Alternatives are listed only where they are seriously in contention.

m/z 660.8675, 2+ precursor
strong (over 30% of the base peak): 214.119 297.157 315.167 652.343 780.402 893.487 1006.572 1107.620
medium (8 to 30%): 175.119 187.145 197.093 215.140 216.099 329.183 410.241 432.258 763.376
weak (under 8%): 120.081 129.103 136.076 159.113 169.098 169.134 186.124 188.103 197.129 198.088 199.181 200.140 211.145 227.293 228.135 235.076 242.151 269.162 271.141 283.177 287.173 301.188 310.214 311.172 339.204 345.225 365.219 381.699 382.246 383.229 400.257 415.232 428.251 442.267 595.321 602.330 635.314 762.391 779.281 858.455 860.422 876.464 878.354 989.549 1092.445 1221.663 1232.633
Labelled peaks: y(1) +R at 175.12, y(3) +GI at 345.23, y(4) +S at 432.26, y(5) +Y at 595.32, y(6) +G at 652.34, y(7) +Q at 780.40, y(8) +L at 893.49, y(9) +L at 1006.57, y(10) +T at 1107.62, y(11) +N at 1221.66, b(2) +VN at 214.12, b(3) +T at 315.17, b(4) +L at 428.25, y(4)-NH3 at 415.23, y(6)-NH3 at 635.31, y(7)-H2O at 762.39, y(7)-NH3 at 763.38, y(7)-H2O²⁺ at 381.70, y(8)-NH3 at 876.46, y(9)-NH3 at 989.55, y(11)-H2O²⁺ at 602.33, b(2)-NH3 at 197.09, b(3)-H2O at 297.16, b(4)-H2O at 410.24, a(2) at 186.12, a(3) at 287.17, a(4) at 400.26, internal TL-CO at 187.15, internal NT-CO at 188.10, internal TL-H2O at 197.13, internal NT-H2O at 198.09, internal TL at 215.14, internal NT at 216.10, internal LQ at 242.15, internal NTL-H2O at 311.17, internal NTL at 329.18, internal NTLL at 442.27, Imm-Y at 136.08
Possible identities:
* VNTLLQGYSGIR: near certain, 99%
PTMs: none
Backbone bonds with an ion: 10 of 11
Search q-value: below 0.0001
Measured neutral mass: 1319.720 Da
Order not shown by the fragments: G10-I11

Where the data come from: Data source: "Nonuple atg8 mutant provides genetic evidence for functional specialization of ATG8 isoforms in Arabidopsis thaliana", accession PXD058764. The analysed material came from Arabidopsis thaliana. The proteins were cleaved with trypsin. Mass spectrometer Orbitrap Exploris 480, fragmentation HCD.